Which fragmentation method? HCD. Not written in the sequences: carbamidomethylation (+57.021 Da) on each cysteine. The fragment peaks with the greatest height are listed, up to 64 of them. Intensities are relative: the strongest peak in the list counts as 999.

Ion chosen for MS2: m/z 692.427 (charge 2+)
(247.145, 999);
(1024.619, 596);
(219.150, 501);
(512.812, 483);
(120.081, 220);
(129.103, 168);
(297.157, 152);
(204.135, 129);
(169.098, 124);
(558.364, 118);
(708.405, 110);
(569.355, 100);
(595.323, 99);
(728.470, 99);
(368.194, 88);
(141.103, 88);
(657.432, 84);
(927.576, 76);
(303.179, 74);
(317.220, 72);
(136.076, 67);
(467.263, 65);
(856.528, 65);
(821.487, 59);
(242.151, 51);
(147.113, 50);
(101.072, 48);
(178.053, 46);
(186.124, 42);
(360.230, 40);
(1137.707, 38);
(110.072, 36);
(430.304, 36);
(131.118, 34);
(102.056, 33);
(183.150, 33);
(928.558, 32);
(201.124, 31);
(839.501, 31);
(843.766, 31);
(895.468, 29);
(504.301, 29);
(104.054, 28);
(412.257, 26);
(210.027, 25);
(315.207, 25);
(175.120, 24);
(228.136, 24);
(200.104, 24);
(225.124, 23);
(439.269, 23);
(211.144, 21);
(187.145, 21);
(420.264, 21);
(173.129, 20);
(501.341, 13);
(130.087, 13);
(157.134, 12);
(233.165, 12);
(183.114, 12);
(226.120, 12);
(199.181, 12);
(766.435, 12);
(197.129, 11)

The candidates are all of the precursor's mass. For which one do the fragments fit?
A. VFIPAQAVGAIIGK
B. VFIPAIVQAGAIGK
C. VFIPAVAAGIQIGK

A
b and y ions matched in the spectrum: 15 for A, 11 for B and 12 for C.

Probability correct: 0.99
Assignments: b2 at 247.145; y11 at 1024.619; a2 at 219.150; y11++ at 512.812; imm. F at 120.081; y1-H2O at 129.103; internal PAQ at 297.157; y2 at 204.135; internal PA at 169.098; y6 at 558.364; y12++ at 569.355; y8 at 728.470; internal PAQA at 368.194; internal PA-CO at 141.103; y7 at 657.432; y3 at 317.220; internal PAQAV at 467.263; y9 at 856.528; internal GAI at 242.151; y1 at 147.113; imm. Q at 101.072; y2-H2O at 186.124; b3 at 360.230; y12 at 1137.707; y4 at 430.304; internal IP-CO at 183.150; y9-NH3 at 839.501; y11-NH3++ at 504.301; internal AVG at 228.136; internal AQ at 200.104; b4-H2O at 439.269; internal IP at 211.144; y5 at 501.341; y1-NH3 at 130.087